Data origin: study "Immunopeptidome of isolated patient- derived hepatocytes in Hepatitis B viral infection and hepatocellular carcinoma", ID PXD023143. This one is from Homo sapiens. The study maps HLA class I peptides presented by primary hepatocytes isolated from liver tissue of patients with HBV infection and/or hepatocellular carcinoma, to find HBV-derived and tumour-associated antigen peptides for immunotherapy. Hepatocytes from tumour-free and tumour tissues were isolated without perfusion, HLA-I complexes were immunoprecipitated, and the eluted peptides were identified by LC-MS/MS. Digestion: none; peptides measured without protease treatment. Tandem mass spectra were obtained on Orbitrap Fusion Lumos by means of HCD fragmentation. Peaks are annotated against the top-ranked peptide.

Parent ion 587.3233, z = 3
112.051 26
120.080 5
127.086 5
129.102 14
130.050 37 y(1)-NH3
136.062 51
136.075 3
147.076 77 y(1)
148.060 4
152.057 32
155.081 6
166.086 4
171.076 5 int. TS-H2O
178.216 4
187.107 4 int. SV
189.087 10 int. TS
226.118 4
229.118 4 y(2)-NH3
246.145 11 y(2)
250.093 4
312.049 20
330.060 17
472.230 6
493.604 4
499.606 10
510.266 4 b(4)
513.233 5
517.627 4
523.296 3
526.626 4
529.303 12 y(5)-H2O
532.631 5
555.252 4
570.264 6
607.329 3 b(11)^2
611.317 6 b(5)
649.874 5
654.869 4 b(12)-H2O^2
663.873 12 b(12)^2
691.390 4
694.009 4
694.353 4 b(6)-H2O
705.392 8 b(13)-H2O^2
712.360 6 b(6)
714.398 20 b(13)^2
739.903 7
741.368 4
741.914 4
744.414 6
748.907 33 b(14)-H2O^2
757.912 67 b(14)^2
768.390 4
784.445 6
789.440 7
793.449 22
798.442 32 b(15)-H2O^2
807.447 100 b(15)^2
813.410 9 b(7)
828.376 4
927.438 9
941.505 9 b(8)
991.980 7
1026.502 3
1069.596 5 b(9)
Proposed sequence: (-17.03)-QERITTTKKGSITSVQ
Certainty: confident, 99%
Theoretical neutral mass: 1758.9476 Da | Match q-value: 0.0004 | Organism: Homo sapiens | Residues whose order the peaks leave open: Q1-I4, G10-S11